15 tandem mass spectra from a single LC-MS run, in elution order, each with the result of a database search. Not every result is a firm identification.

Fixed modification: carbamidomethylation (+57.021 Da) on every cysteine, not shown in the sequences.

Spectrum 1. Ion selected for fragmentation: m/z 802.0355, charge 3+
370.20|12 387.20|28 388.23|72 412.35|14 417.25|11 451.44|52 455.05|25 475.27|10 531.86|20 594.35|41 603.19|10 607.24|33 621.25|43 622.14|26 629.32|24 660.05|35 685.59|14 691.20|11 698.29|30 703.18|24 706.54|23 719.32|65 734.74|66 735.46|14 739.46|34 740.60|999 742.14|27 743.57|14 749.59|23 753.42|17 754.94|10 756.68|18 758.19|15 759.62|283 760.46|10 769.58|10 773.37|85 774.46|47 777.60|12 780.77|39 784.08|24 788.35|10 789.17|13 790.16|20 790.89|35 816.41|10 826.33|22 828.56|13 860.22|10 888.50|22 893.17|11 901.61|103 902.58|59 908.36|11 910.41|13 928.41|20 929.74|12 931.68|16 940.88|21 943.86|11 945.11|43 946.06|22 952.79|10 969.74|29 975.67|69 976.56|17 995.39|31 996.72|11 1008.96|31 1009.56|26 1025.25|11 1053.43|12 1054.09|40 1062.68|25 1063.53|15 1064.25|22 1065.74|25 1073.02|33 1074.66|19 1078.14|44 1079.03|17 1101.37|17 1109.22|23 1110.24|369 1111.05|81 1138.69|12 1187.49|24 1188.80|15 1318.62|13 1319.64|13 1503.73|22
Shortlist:
1. GQP[Oxidation]GVM[Oxidation]GFP[Oxidation]GP[Oxidation]KGNDGAP[Oxidation]GKNGER [75%]
Fragment matches: 387.20 is y7^2, 455.05 is b5, 594.35 is y12^2, 740.60 is y22^3, 773.37 is y7, 774.46 is y7 iso1, 780.77 is b16^2, 826.33 is y8-H2O, 901.61 is b19^2 or y9, 975.67 is y19^2, 1110.24 is y22^2, 1187.49 is y12, 1503.73 is b15

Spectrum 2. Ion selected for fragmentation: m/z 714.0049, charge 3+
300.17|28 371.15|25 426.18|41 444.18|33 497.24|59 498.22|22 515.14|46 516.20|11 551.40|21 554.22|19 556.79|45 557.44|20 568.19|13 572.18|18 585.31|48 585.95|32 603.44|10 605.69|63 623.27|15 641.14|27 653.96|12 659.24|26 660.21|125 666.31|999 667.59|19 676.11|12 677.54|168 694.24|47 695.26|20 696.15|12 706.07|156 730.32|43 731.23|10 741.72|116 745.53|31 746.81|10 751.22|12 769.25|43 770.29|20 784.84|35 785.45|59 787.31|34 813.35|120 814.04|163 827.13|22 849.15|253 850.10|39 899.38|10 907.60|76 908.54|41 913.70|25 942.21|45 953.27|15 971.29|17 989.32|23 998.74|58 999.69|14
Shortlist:
1. GSP[Oxidation]GEAGSAGP[Oxidation]AGPP[Oxidation]GLRGSP[Oxidation]GSR [60%]
2. GSP[Oxidation]GEAGSAGP[Oxidation]AGP[Oxidation]PGLRGSP[Oxidation]GSR [5%]
3. GSP[Oxidation]GEAGSAGP[Oxidation]AGP[Oxidation]P[Oxidation]GLRGSPGSR [5%]
Fragment matches, assuming the first: 426.18 is b5-H2O, 444.18 is b5, 497.24 is b6-H2O, 498.22 is b6-H2O iso1, 515.14 is b6, 516.20 is b6 iso1, 556.79 is y11^2, 585.31 is y12^2, 659.24 is b8, 660.21 is y22-H2O^3, 666.31 is y22^3, 677.54 is y14^2, 706.07 is y15^2, 730.32 is b9, 731.23 is b9 iso1, 741.72 is y16^2, 769.25 is b10-H2O, 770.29 is b10-H2O iso1, 784.84 is y17^2, 787.31 is b10, 813.35 is y18^2, 849.15 is y19^2, 913.70 is y20^2, 942.21 is y21^2

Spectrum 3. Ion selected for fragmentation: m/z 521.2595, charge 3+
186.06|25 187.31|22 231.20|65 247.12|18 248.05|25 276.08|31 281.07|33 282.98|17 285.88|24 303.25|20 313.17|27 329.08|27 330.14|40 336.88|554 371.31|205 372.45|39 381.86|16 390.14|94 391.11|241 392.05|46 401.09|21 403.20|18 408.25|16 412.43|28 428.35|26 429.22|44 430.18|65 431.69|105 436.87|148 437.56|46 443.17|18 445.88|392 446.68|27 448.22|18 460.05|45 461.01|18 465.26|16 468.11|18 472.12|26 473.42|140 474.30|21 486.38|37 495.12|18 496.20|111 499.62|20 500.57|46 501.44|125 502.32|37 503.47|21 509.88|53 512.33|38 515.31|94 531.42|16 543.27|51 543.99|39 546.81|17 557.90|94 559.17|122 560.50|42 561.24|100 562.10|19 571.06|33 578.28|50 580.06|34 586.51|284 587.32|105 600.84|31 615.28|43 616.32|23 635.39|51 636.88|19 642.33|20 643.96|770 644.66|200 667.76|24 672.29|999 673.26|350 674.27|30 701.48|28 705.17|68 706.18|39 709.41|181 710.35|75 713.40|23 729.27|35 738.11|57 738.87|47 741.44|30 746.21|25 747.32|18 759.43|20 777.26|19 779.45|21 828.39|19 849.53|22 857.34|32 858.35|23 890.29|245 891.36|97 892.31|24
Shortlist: unknown

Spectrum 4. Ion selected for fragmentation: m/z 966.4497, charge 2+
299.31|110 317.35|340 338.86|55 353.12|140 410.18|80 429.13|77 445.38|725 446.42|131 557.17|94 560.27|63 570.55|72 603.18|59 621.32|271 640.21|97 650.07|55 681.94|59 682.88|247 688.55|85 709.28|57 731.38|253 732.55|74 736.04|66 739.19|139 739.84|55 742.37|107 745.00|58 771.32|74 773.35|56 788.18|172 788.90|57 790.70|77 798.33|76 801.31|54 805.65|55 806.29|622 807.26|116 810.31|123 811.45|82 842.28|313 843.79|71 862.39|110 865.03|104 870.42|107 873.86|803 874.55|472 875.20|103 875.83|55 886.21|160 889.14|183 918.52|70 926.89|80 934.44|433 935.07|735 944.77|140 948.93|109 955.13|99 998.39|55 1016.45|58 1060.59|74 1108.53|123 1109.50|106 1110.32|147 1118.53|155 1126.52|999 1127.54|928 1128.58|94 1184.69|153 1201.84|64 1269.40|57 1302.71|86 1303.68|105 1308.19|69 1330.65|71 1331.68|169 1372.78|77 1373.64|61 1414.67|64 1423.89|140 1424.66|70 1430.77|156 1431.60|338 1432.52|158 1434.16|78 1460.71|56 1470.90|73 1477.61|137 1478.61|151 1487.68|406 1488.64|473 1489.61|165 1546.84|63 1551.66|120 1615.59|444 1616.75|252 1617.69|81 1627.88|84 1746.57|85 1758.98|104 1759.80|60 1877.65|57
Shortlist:
1. GQP[Oxidation]GVM[Oxidation]GFP[Oxidation]GPKGNDGAP[Oxidation]GK [60%]
2. GQP[Oxidation]GVM[Oxidation]GFPGP[Oxidation]KGNDGAP[Oxidation]GK [10%]
Fragment matches, assuming the first: 299.31 is b3 or y3-H2O, 317.35 is y3, 445.38 is y5, 446.42 is y5 iso1, 560.27 is y6, 731.38 is y8, 732.55 is y8 iso1, 788.18 is b8-H2O, 788.90 is y16^2, 806.29 is b8, 807.26 is b8 iso1, 865.03 is b18^2 or y18-H2O^2, 873.86 is y18^2, 1108.53 is y12-H2O, 1109.50 is y12-H2O iso1, 1126.52 is y12, 1184.69 is b12-NH3, 1330.65 is y14, 1372.78 is b14, 1373.64 is b14 iso1, 1460.71 is y15-NH3, 1477.61 is y15, 1478.61 is y15 iso1, 1487.68 is b15, 1615.59 is b17, 1616.75 is b17 iso1

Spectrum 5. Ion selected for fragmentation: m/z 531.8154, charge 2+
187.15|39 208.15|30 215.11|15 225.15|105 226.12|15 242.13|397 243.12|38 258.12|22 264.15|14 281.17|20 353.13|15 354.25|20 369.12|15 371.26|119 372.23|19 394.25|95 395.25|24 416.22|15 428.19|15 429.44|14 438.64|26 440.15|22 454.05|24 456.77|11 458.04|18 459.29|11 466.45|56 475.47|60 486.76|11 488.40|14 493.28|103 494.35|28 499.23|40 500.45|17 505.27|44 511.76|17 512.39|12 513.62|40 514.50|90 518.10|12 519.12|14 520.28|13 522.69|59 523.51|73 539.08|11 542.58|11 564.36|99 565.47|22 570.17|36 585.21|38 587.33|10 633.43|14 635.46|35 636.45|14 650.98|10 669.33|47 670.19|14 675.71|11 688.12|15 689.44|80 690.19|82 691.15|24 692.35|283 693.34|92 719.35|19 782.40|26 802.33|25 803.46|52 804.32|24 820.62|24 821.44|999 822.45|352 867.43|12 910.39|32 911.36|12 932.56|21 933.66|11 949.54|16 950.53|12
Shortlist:
1. IQEGAAVLQK[Label:13C(6)] [99%]
Fragment matches: 225.15 is b2-NH3, 242.13 is b2, 281.17 is y2, 354.25 is b3-NH3, 371.26 is b3, 372.23 is b3 iso1, 394.25 is y3, 395.25 is y3 iso1, 493.28 is y4, 494.35 is y4 iso1, 499.23 is b5, 564.36 is y5, 565.47 is y5 iso1, 570.17 is b6, 635.46 is y6, 636.45 is y6 iso1, 669.33 is b7, 670.19 is b7 iso1, 692.35 is y7, 693.34 is y7 iso1, 782.40 is b8, 803.46 is y8-H2O, 804.32 is y8-H2O iso1, 821.44 is y8, 822.45 is y8 iso1, 910.39 is b9, 911.36 is b9 iso1, 932.56 is y9-NH3, 933.66 is y9-NH3 iso1

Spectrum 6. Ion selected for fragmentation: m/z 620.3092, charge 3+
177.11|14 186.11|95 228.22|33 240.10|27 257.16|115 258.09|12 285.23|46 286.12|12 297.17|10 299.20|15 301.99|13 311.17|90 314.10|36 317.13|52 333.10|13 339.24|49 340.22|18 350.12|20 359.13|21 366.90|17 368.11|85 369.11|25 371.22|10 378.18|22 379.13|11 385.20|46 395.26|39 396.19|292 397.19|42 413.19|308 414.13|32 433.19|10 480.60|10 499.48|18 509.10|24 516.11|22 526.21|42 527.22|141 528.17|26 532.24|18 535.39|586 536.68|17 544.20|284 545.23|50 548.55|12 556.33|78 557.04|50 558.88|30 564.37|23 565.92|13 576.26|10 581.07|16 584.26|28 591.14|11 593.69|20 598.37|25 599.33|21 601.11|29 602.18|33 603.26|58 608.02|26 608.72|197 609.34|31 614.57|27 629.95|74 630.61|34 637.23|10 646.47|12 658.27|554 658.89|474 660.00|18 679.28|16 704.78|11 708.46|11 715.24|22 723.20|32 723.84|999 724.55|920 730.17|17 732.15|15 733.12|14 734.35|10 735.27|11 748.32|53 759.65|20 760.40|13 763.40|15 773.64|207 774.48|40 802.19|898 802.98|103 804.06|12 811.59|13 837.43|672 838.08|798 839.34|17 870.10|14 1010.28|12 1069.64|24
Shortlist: unknown

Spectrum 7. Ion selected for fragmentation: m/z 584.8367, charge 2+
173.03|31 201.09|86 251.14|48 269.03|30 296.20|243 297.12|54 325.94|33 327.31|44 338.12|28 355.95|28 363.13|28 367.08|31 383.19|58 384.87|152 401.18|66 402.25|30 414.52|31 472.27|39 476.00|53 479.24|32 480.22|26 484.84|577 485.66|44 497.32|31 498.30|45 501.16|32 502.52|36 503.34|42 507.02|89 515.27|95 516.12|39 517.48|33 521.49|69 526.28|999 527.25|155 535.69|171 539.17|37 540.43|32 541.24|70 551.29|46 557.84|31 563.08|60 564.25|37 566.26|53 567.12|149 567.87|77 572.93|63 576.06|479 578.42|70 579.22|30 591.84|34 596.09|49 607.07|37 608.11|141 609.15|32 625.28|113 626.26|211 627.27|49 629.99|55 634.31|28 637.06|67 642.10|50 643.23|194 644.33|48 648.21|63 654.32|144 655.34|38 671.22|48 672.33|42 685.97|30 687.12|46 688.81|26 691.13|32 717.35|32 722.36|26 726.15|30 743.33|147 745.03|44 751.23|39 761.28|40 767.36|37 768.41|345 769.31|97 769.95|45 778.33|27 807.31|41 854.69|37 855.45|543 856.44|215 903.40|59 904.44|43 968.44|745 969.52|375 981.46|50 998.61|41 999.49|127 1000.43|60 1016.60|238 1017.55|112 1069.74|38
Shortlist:
1. VTLSNQPYIK[Label:13C(6)] [99%]
Fragment matches: 173.03 is a2, 201.09 is b2, 296.20 is b3-H2O, 383.19 is b4-H2O, 384.87 is y6^2, 401.18 is b4, 484.84 is y8^2, 497.32 is b5-H2O, 498.30 is b5-NH3, 515.27 is b5, 516.12 is b5 iso1, 526.28 is y4, 527.25 is y4 iso1, 576.06 is prec-H2O^2, 625.28 is b6-H2O, 626.26 is b6-NH3, 627.27 is b6-NH3 iso1, 643.23 is b6, 644.33 is b6 iso1, 654.32 is y5, 655.34 is y5 iso1, 722.36 is b7-H2O, 768.41 is y6, 769.31 is y6 iso1, 855.45 is y7, 856.44 is y7 iso1, 903.40 is b8, 904.44 is b8 iso1, 968.44 is y8, 969.52 is y8 iso1, 999.49 is b9-NH3, 1000.43 is b9-NH3 iso1, 1016.60 is b9, 1017.55 is b9 iso1

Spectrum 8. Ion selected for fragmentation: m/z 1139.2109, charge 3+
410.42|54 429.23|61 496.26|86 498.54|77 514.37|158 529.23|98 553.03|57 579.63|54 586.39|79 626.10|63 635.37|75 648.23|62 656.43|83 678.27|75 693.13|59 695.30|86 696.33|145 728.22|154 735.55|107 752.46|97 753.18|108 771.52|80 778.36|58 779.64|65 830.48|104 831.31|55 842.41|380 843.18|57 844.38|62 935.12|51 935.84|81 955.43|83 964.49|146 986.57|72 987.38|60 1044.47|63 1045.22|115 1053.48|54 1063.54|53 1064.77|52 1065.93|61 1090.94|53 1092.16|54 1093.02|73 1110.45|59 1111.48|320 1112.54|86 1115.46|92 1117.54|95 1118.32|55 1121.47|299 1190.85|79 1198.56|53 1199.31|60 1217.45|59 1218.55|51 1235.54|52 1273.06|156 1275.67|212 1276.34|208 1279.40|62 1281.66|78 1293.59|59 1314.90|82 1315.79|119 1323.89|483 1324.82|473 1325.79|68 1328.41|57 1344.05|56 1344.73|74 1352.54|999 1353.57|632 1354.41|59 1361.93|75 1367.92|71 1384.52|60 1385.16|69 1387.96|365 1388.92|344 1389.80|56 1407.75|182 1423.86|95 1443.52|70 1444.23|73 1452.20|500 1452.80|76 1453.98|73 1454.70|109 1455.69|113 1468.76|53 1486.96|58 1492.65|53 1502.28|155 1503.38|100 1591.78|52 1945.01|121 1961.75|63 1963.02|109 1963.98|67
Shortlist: not identified

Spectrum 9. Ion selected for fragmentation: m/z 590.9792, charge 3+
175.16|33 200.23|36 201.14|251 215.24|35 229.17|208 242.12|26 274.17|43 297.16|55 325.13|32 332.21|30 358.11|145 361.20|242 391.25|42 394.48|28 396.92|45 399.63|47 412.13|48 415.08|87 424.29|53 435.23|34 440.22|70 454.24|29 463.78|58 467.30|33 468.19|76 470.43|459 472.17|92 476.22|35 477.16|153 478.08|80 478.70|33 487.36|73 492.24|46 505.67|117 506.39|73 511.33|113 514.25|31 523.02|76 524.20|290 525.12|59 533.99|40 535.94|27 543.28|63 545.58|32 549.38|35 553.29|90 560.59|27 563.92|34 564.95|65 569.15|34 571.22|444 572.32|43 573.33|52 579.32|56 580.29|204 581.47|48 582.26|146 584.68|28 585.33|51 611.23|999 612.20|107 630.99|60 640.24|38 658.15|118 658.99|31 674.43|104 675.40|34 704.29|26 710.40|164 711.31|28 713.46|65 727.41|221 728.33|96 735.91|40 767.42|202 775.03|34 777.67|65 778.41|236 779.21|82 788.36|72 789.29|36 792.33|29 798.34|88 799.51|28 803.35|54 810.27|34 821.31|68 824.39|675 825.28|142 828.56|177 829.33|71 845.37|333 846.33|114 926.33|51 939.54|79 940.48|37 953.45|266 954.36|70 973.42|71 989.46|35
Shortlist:
1. K[Label:13C(6)]FNALFAQGNYSEAAK[Label:13C(6)] [99%]
Fragment matches: 424.29 is y4, 467.30 is b4, 511.33 is y5, 580.29 is b5, 581.47 is b5 iso1, 674.43 is y6 or b12^2, 710.40 is b6-NH3, 711.31 is b6-NH3 iso1, 727.41 is b6, 728.33 is b6 iso1, 788.36 is y7, 789.29 is y7 iso1, 798.34 is b7, 799.51 is b7 iso1, 845.37 is y8, 846.33 is y8 iso1, 973.42 is y9

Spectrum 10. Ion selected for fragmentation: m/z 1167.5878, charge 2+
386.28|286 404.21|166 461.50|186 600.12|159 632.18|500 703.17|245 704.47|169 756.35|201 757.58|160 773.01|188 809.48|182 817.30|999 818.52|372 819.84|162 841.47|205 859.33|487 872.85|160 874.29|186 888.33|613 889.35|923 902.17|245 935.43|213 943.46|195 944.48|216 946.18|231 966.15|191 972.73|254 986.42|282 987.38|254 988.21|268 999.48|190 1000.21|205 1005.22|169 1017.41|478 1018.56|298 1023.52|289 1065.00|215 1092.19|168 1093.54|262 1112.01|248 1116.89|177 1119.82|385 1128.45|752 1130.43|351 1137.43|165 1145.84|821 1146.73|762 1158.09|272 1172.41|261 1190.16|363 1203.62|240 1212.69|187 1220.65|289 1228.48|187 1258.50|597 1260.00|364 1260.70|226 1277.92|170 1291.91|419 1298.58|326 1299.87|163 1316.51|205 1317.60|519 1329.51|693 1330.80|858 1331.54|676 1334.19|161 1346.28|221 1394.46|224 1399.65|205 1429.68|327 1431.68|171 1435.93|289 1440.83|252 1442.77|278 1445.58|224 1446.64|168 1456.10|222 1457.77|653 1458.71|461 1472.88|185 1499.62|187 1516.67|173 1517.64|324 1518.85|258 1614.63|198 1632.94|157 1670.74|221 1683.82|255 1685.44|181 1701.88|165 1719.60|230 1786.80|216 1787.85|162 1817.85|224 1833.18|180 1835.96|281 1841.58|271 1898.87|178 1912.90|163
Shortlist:
1. LASYLDNVQALQEANADLEQK isolated at M+1 [98%]
Fragment matches: 404.21 is y3, 632.18 is y5, 703.17 is y6, 817.30 is y7, 859.33 is b8-NH3, 888.33 is y8, 986.42 is b9-H2O, 1017.41 is y9, 1018.56 is y9 iso1, 1128.45 is y10-NH3, 1158.09 is prec-H2O^2, 1258.50 is y11, 1298.58 is b12-H2O, 1316.51 is b12, 1329.51 is y12, 1445.58 is b13, 1446.64 is b13 iso1, 1457.77 is y13, 1458.71 is y13 iso1, 1499.62 is b14-NH3, 1516.67 is b14, 1670.74 is y15, 1683.82 is b16-H2O, 1701.88 is b16, 1898.87 is y17, 1912.90 is b18-NH3

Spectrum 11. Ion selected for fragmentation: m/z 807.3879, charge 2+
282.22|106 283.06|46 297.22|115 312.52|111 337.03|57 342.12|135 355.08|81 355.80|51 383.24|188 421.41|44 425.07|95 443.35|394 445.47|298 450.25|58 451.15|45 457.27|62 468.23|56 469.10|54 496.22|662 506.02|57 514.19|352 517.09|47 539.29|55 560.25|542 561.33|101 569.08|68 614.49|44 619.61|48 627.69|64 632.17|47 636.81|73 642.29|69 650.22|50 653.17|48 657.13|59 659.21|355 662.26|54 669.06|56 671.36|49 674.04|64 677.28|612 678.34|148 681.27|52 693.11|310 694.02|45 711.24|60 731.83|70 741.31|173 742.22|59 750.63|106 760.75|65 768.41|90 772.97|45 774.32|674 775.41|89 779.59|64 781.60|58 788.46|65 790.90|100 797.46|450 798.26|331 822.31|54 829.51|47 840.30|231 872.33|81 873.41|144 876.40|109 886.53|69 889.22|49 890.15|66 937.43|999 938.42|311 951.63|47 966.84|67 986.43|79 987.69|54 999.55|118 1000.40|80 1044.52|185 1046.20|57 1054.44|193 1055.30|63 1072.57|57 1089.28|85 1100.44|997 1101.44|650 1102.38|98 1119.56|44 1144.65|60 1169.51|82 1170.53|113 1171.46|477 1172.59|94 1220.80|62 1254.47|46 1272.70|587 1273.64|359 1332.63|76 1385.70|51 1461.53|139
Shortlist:
1. DLLTAYYDVDYEK[Label:13C(6)] [99%]
Fragment matches: 282.22 is y2, 342.12 is b3, 425.07 is b4-H2O, 443.35 is b4, 496.22 is b5-H2O, 514.19 is b5, 560.25 is y4, 561.33 is y4 iso1, 636.81 is y10^2, 642.29 is y5-NH3, 659.21 is y5, 677.28 is b6, 678.34 is b6 iso1, 693.11 is y11^2, 774.32 is y6, 775.41 is y6 iso1, 822.31 is b7-H2O, 840.30 is b7, 937.43 is y7, 938.42 is y7 iso1, 1054.44 is b9, 1055.30 is b9 iso1, 1100.44 is y8, 1101.44 is y8 iso1, 1169.51 is b10, 1171.46 is y9, 1172.59 is y9 iso1, 1254.47 is y10-H2O, 1272.70 is y10, 1273.64 is y10 iso1, 1332.63 is b11, 1385.70 is y11, 1461.53 is b12

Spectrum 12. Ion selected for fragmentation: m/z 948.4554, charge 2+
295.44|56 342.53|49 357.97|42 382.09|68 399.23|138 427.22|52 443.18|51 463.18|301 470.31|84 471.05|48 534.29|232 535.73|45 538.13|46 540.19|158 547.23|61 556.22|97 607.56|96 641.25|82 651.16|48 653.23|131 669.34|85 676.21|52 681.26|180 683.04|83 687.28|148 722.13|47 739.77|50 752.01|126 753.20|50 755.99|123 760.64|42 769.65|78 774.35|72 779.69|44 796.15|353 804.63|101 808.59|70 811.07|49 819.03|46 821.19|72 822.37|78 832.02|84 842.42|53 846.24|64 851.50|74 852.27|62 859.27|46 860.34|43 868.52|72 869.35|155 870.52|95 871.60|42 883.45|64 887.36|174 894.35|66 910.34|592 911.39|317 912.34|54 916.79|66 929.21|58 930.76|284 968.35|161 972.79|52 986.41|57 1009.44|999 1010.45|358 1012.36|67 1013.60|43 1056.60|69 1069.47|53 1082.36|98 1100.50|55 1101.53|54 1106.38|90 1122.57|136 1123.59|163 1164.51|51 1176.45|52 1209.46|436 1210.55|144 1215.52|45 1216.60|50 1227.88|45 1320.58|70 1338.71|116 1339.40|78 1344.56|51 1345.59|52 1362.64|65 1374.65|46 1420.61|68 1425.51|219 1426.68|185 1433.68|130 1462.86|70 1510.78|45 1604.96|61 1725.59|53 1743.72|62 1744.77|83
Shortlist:
1. LEDLSESIVNDFAYM[Oxidation]K[Label:13C(6)] [99%]
Fragment matches: 357.97 is b3, 443.18 is a4, 463.18 is y3, 471.05 is b4, 534.29 is y4, 540.19 is b5-H2O, 669.34 is b6-H2O, 681.26 is y5, 687.28 is b6, 774.35 is b7, 796.15 is y6, 869.35 is b8-H2O, 870.52 is b8-H2O iso1, 887.36 is b8, 910.34 is y7, 911.39 is y7 iso1, 968.35 is b9-H2O, 986.41 is b9, 1009.44 is y8, 1010.45 is y8 iso1, 1100.50 is b10, 1122.57 is y9, 1209.46 is y10, 1210.55 is y10 iso1, 1215.52 is b11, 1320.58 is y11-H2O, 1338.71 is y11, 1344.56 is b12-H2O, 1345.59 is b12-NH3, 1362.64 is b12, 1425.51 is y12, 1426.68 is y12 iso1, 1433.68 is b13, 1743.72 is b15, 1744.77 is b15 iso1

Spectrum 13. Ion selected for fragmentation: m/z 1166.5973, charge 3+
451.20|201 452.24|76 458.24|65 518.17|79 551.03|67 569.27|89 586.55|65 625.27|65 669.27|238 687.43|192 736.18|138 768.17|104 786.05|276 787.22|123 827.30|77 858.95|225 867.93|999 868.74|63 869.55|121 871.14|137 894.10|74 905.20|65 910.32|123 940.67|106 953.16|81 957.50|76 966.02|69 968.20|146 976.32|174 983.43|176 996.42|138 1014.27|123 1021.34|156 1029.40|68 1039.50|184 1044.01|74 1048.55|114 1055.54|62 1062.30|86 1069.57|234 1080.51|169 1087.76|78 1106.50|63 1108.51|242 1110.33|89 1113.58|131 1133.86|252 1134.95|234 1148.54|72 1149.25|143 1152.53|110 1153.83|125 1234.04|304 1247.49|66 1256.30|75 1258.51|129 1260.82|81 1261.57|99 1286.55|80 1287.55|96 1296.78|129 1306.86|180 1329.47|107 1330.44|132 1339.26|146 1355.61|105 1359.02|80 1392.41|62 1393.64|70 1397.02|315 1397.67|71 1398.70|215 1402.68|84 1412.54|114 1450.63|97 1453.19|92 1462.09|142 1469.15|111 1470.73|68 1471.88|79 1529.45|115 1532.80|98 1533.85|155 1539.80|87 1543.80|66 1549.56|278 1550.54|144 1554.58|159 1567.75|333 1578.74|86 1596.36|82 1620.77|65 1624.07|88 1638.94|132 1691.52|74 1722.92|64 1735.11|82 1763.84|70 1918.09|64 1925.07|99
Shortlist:
1. EEGPYEVEVTYDGVPVPGSPFPLEAVAPTK[Label:13C(6)]PSK[Label:13C(6)] [99%]
Fragment matches: 867.93 is y17^2, 966.02 is y19^2, 1029.40 is y29^3, 1039.50 is y10, 1044.01 is y21^2, 1152.53 is y11, 1234.04 is y24^2, 1296.78 is b11, 1330.44 is b25^2, 1393.64 is b12-H2O, 1397.02 is y13, 1397.67 is y27^2, 1450.63 is b13-H2O, 1462.09 is y28^2, 1567.75 is b14, 1735.11 is y17, 1763.84 is b16, 1918.09 is b18

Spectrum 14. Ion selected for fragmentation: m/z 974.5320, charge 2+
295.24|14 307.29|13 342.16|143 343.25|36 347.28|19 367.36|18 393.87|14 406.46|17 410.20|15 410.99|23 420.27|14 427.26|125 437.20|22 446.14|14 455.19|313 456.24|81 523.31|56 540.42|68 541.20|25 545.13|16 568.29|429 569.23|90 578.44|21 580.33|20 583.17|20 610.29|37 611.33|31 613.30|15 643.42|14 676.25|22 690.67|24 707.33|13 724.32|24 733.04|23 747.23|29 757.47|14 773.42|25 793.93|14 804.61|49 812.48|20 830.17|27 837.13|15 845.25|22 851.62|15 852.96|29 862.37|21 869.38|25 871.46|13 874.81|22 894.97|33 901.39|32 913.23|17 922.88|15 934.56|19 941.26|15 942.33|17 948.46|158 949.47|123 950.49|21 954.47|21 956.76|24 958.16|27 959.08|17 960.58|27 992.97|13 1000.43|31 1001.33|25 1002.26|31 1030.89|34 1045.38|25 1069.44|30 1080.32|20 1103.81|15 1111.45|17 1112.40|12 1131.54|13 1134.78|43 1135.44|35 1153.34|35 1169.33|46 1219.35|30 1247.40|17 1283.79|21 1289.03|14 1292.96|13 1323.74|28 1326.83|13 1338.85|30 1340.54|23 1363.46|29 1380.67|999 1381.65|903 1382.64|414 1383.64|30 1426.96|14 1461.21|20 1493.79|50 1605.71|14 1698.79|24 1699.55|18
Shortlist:
1. IIDLIPDGYPQISCLPK[Label:13C(6)] [99%]
Fragment matches: 342.16 is b3, 427.26 is a4, 437.20 is b4-H2O, 455.19 is b4, 456.24 is b4 iso1, 523.31 is y4, 540.42 is a5, 568.29 is b5, 569.23 is b5 iso1, 610.29 is y5, 948.46 is y8, 949.47 is y8 iso1, 1000.43 is b9, 1001.33 is b9 iso1, 1380.67 is y12, 1381.65 is y12 iso1, 1493.79 is y13, 1698.79 is b15

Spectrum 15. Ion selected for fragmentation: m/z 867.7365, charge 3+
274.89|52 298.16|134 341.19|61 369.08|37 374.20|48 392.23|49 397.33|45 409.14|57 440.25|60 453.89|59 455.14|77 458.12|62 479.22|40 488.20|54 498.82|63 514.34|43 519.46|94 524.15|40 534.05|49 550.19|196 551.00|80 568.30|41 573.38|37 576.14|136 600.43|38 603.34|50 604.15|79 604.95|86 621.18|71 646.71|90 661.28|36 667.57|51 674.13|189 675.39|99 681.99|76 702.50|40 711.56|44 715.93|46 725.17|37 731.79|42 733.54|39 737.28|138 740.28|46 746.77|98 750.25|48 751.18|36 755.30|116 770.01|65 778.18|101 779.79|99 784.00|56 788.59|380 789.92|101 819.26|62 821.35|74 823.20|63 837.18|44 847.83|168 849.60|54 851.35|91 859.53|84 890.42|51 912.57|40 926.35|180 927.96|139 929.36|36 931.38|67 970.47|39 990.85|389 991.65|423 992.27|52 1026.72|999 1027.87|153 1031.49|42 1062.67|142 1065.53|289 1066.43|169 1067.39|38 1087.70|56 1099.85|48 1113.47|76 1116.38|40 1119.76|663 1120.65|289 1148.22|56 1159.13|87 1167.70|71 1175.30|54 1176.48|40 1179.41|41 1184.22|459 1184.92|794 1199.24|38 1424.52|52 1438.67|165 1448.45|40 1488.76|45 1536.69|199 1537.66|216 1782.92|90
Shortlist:
1. AYEDAAEEFHPYIPFFATFDSK[Label:13C(6)] [99%]
Fragment matches: 479.22 is b4, 550.19 is b5, 551.00 is b5 iso1, 603.34 is y5, 621.18 is b6, 746.77 is y19^3, 750.25 is b7, 788.59 is y13^2, 789.92 is y20^3, 821.35 is y7, 851.35 is a8, 926.35 is y15^2, 990.85 is y16^2, 1026.72 is y17^2, 1065.53 is y9, 1066.43 is y9 iso1, 1119.76 is y19^2, 1184.22 is y20^2, 1438.67 is y12, 1536.69 is b13, 1537.66 is b13 iso1

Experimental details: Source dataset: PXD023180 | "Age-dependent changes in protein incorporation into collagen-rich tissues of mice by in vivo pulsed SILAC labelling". This sample is of Mus musculus origin. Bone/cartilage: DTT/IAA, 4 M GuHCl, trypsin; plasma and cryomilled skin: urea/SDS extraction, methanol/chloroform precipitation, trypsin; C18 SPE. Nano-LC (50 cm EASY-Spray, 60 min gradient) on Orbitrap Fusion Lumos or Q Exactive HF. Sample conditions: treatment: pulsed SILAC heavy lysine diet. Digest: trypsin. The method of fragmentation was CID. Low-resolution MS/MS; allow 0.5 m/z on fragment masses.